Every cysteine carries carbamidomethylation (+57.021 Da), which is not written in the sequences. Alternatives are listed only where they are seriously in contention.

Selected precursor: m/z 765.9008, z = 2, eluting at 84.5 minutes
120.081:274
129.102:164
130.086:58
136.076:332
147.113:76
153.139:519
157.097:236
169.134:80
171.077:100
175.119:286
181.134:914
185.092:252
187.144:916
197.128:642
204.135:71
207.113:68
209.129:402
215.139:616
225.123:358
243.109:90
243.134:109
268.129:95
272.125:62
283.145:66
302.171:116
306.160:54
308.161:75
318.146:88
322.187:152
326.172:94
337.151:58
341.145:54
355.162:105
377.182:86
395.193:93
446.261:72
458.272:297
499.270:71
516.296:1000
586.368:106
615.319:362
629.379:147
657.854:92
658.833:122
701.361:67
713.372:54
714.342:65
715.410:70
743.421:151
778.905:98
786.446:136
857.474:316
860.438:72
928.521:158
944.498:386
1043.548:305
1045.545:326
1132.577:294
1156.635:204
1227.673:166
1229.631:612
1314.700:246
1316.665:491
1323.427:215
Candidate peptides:
1. TISPSTSNNIPLMR (prob. 0.99)
PTMs: none; Monoisotopic mass: 1529.7872 Da; Precursor error: -0.1 ppm; Matched intensity: 52%; Cleavages seen: 11 of 13
Peak identities: [(516.296, "y4"), (187.144, "a2"), (197.128, "b2-H2O"), (215.139, "b2"), (1229.631, "y11"), (1316.665, "y12"), (944.498, "y8"), (615.319, "y11 2+"), (1045.545, "y9"), (857.474, "y7"), (1132.577, "y10"), (175.119, "y1"), (185.092, "int. SP"), (157.097, "int. SP-CO"), (743.421, "y6"), (629.379, "y5"), (658.833, "y12 2+"), (302.171, "b3"), (499.270, "y4-NH3"), (272.125, "int. SPS"), (306.160, "y2")]

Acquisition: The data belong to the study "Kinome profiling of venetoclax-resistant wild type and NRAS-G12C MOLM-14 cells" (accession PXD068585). In terms of species, the sample is from Homo sapiens. The study asks how acute myeloid leukemia cells become resistant to venetoclax and gilteritinib, with RAS pathway stimulation as the suspected cause. Kinome profiling by multiplexed kinase inhibitor bead enrichment compared MOLM-14 cells with wild type or G12C-mutant NRAS, either treatment-naive or venetoclax resistant. Conditions of this sample: strain: MOLM-14; material: cells; genotype: NRAS G12C; extract: multiplexed kinase inhibitor bead enrichment. Enzyme: trypsin. Acquisition details: instrument Q Exactive HF, fragmentation HCD.